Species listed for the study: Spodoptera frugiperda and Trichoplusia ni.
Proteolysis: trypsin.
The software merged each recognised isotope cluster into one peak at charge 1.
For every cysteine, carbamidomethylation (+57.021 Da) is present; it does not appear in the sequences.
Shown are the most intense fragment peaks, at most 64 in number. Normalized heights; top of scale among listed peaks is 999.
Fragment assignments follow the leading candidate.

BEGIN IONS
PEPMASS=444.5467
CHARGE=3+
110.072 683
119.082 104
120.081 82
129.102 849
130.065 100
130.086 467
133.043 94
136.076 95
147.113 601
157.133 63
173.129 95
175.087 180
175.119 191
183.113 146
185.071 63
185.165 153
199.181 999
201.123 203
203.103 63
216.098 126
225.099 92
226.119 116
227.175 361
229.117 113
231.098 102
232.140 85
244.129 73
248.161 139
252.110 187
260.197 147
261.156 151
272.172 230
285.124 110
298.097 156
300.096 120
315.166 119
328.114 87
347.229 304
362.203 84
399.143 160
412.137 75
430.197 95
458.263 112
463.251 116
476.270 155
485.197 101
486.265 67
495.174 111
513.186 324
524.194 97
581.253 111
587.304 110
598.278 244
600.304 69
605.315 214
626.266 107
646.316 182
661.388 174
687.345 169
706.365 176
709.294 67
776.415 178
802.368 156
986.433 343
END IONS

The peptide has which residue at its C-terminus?
K, lysine.

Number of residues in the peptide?
11 residues.

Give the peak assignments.
110.072 imm H; 129.102 y1-18; 130.086 y1-17; 133.043 imm C(cam); 147.113 y1; 260.197 y2; 347.229 y3; 399.143 b3; 412.137 CHN internal; 458.263 y4-18; 476.270 y4; 495.174 b4-18; 513.186 b4; 587.304 y5-18; 598.278 a5; 605.315 y5; 626.266 b5; 706.365 y6

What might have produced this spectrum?
TCHNLTEESLK (confidence 99%)

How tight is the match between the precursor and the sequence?
The theoretical value, m/z 444.5468, yields a relative error of -0.3 ppm.

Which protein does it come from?
RNA-binding protein spenito (LOC118265962, A0A2H1VB60, Spodoptera frugiperda), residues 725 to 735 (shared; other genes: 1).

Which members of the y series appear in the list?
y1, y2, y3, y4, y5 and y6.